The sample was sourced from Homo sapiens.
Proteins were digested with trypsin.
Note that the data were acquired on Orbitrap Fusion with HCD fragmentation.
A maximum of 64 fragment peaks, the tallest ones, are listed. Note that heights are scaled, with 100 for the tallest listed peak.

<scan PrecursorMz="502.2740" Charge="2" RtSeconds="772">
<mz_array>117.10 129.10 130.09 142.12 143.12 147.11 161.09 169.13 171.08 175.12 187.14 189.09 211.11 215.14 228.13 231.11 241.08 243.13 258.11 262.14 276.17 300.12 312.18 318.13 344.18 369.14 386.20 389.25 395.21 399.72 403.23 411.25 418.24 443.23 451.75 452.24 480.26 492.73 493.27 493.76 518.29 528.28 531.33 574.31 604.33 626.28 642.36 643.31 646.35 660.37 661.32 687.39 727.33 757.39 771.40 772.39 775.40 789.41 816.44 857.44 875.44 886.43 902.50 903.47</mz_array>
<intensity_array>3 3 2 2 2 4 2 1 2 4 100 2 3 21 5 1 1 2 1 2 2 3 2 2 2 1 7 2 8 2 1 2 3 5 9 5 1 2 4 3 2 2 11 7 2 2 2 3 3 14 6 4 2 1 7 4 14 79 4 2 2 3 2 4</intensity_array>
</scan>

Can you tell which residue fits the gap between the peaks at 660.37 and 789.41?
The two peaks differ by 129.04; this matches glutamate (E), residue mass 129.04.

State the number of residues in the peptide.
The peptide is 8 residues long.

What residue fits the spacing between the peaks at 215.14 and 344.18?
It works out to 129.04, which fits glutamate (E) (residue mass 129.04).

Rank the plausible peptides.
- TIEELRDK (0.99)

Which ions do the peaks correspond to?
129.10 y_1-H2O | 130.09 y_1-NH3 | 147.11 y_1 | 187.14 a_2 | 215.14 b_2 | 243.13 internal IE | 262.14 y_2 | 344.18 b_3 | 386.20 y_6-H2O++ | 395.21 y_6++ | 418.24 y_3 | 451.75 y_7++ | 493.27 prec-H2O++ | 493.76 prec-NH3++ | 528.28 internal EELR | 531.33 y_4 | 642.36 y_5-H2O | 660.37 y_5 | 771.40 y_6-H2O | 789.41 y_6 | 857.44 b_7 | 902.50 y_7

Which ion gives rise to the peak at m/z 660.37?
The peak at m/z 660.37 belongs to y_5, i.e. the last 5 residues (ELRDK), charge 1+.